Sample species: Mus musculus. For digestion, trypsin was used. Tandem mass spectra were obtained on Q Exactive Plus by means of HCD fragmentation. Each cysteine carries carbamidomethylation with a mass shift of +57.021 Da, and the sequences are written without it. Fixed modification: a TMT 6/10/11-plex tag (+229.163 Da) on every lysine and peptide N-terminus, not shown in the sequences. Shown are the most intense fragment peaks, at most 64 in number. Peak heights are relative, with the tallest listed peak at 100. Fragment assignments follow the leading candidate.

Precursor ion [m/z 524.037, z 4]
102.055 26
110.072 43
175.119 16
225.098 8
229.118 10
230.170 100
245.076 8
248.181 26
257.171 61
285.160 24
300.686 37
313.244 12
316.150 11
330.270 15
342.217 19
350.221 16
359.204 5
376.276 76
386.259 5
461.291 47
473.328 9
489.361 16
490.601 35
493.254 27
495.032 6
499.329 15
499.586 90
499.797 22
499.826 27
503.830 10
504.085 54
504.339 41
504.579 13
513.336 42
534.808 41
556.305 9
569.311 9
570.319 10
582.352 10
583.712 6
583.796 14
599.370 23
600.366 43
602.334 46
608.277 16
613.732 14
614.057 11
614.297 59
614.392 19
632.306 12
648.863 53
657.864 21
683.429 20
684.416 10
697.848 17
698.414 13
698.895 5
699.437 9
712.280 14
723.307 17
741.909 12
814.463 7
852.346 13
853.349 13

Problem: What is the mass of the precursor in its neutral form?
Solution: 2092.119 Da, from (m/z − 1.00728) × 4.

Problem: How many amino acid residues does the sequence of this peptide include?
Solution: 12 residues.

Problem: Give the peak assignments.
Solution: 376.276 y1 | 513.336 y2 | 257.171 y2²⁺ | 600.366 y3 | 300.686 y3²⁺ | 699.437 y4 | 350.221 y4²⁺ | 814.463 y5 | 461.291 y8³⁺ | 712.280 b4 | 583.796 b6²⁺ | 697.848 b8²⁺ | 582.352 y3-H2O | 614.297 b4-H3PO4 | 534.808 b6-H3PO4²⁺ | 648.863 b8-H3PO4²⁺ | 741.909 b10-H3PO4²⁺ | 683.429 int DPKL | 102.055 E immonium | 110.072 H immonium | 230.170 intact tag

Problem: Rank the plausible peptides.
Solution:
1. AES(ph)DPKLDVSHK [0.99]

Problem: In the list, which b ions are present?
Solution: b4, b6 and b8.